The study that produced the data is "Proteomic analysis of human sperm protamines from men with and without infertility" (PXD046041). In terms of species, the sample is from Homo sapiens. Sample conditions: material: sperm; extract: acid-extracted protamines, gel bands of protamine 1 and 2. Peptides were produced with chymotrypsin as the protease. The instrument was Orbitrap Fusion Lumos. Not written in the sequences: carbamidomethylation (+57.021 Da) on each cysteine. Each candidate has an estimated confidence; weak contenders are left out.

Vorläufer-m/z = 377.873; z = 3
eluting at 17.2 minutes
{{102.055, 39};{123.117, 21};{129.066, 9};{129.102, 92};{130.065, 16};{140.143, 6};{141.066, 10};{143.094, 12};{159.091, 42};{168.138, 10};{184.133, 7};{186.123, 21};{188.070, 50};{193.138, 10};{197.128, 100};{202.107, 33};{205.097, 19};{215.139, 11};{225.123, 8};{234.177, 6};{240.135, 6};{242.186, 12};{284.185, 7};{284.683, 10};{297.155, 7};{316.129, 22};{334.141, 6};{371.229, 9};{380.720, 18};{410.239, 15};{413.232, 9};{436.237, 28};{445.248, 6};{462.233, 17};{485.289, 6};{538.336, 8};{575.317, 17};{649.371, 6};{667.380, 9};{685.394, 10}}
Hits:
- ELEGKIKEW (99%)
Modifications: none
Monoisotopic mass: 1130.5972 Da
Explained intensity: 33%
Backbone bonds with an ion: 6 of 8
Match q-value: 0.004
Protein: Keratin, type I cytoskeletal 10 (KRT10, P13645)
Location: 173-181
Species: Homo sapiens
Measured neutral mass: 1130.597 Da
Fragment ions:
- 102.055: a1
- 159.091: imm W
- 205.097: y1
- 215.139: a2
- 225.123: b2-18
- 316.129: y2-18
- 334.141: y2
- 371.229: int. IKE
- 380.720: y6^2
- 436.237: y7-18^2
- 445.248: y7^2
- 462.233: y3
- 575.317: y4
- 685.394: y5-18